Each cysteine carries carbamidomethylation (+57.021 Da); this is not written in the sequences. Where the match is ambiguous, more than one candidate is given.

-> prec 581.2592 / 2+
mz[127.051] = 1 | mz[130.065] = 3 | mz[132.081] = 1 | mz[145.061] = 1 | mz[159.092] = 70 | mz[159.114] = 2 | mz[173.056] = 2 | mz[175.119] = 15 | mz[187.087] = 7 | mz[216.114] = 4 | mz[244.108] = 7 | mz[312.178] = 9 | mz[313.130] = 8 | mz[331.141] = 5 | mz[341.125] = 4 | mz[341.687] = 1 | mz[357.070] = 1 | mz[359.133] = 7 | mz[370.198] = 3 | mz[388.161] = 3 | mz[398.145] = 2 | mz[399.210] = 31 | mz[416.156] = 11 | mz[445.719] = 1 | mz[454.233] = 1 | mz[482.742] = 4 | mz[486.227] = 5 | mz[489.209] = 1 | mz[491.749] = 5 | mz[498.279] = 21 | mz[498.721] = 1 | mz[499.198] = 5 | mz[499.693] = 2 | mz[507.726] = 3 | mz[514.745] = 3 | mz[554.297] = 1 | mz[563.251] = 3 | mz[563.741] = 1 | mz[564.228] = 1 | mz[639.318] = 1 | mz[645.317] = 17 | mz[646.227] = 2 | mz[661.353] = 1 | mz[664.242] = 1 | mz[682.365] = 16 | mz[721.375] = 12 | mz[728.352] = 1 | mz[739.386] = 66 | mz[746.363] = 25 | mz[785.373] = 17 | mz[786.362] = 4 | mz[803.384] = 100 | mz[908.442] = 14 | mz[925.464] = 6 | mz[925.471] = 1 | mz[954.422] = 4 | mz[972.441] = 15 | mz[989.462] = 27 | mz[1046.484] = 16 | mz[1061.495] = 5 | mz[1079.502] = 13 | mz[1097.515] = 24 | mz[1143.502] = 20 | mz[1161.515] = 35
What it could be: {"N(deam)GWGTM(ox)VSHR": "high"}
Mods: deamidation on N1 and oxidation on M6; Elemental formula: C48H72N16O16S; Monoisotopic mass: 1160.5033 Da; Precursor mass error: +0.5 ppm; Matched intensity: 79%; Bonds covered: 9 of 9
Peak assignments: y1 at 175.119; y2 at 312.178; y3 at 399.210; y4 at 498.279; y5 at 645.317; y6 at 746.363; y7 at 803.384; y8 at 989.462; y9 at 1046.484; b2 at 173.056; b3 at 359.133; b4 at 416.156; b6 at 664.242; y6-CH4SO at 682.365; y6-H2O at 728.352; y7-CH4SO at 739.386; y7-H2O at 785.373; y7-NH3 at 786.362; y8-CH4SO at 925.464; y8-NH3 at 972.441; y8-H2O²⁺ at 486.227; y9-H2O²⁺ at 514.745; b3-H2O at 341.125; b4-H2O at 398.145; b5-H2O at 499.198; b6-H2O at 646.227; a2 at 145.061; a3 at 331.141; a4 at 388.161; p at 1161.515; internal-GW-CO at 216.114; internal-GW at 244.108; Imm-W at 159.092

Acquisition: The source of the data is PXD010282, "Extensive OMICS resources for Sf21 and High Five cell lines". Organisms in this study: Spodoptera frugiperda and Trichoplusia ni. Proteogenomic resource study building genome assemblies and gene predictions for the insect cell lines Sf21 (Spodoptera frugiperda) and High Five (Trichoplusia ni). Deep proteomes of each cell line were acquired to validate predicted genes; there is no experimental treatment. Recorded for this sample: strain: High Five; material: cells; extract: tryptic peptides, high pH reversed-phase prefractionated; method: MaxQuant Andromeda peak list, HCD FTMS. The protease used was trypsin. Note that fragments of known charge are reported as if singly charged.